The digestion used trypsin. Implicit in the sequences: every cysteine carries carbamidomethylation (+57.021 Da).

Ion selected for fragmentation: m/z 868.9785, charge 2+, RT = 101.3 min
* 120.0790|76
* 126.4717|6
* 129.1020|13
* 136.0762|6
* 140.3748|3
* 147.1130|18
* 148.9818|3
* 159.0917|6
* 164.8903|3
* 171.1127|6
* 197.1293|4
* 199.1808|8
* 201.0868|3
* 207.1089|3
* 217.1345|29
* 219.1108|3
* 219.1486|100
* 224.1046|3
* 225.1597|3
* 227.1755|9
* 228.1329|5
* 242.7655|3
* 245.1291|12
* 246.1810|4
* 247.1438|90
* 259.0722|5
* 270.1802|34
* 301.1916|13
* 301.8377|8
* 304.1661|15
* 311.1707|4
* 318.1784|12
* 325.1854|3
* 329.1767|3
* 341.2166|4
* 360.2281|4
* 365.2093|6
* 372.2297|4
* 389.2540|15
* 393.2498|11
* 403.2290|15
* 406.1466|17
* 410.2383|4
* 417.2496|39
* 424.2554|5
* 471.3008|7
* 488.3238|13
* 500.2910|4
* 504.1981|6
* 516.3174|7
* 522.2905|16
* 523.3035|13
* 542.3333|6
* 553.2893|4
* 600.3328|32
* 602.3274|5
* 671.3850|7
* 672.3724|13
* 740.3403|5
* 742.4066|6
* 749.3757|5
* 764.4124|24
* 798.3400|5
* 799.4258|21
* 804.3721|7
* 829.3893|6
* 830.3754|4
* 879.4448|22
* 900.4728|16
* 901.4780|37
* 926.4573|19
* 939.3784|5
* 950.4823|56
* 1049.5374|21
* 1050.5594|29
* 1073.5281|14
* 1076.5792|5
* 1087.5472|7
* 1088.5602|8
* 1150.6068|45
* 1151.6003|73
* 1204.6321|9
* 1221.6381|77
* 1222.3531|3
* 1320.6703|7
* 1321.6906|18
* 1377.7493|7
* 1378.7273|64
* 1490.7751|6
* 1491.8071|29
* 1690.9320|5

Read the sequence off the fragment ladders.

Precursor at m/z 868.9785 and 2+, hence neutral mass 1735.942 Da.

Starting from water plus a proton (19.018), the y series reads from the C-terminus:
y1 147.1130: +128.0952 = K
y2 246.1810: +99.0680 = V
y3 393.2498: +147.0688 = F
y4 522.2905: +129.0407 = E
y6 764.4124: +242.1219 = a gap that fits E + L/I, or K + N (order open)
y7 879.4448: +115.0324 = D
y8 950.4823: +71.0375 = A
y10 1150.6068: +200.1245 = a gap that fits L/I + S, or T + V (order open)
y11 1221.6381: +71.0313 = A
Gap between the last y ion and the whole peptide (MH+): 515.31 = a gap that this step does not resolve

b ions in order from the N-terminus, measured from a proton (1.007):
b2 247.1438: +246.1365 = a gap that fits F + V (order open)
b3 360.2281: +113.0843 = L/I
b4 417.2496: +57.0215 = G
b5 516.3174: +99.0678 = V

That gives {246.1365}LGVA{200.1245}AD{242.1219}EFVK; these steps do not settle the rest. Leu and Ile weigh the same, so both are written L.

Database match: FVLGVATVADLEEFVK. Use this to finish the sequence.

246.1365 Da is FV, whose residues add up to 246.137.
200.1245 Da is TV, whose residues add up to 200.116.
242.1219 Da is LE, whose residues add up to 242.127.
Its calculated mass is 1735.940 Da, and the precursor gives 1735.942.

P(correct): 99%
Peaks accounted for: 120.08 imm F, 129.10 y1-H2O, 147.11 y1, 171.11 internal-LG, 219.15 a2, 228.13 internal-GVA, 246.18 y2, 247.14 b2, 270.18 internal-VLG, 341.22 internal-LGVA, 360.23 b3, 389.25 a4, 393.25 y3, 417.25 b4, 488.32 a5, 516.32 b5, 522.29 y4, 764.41 y6, 879.44 y7, 950.48 y8, 1150.61 y10, 1221.64 y11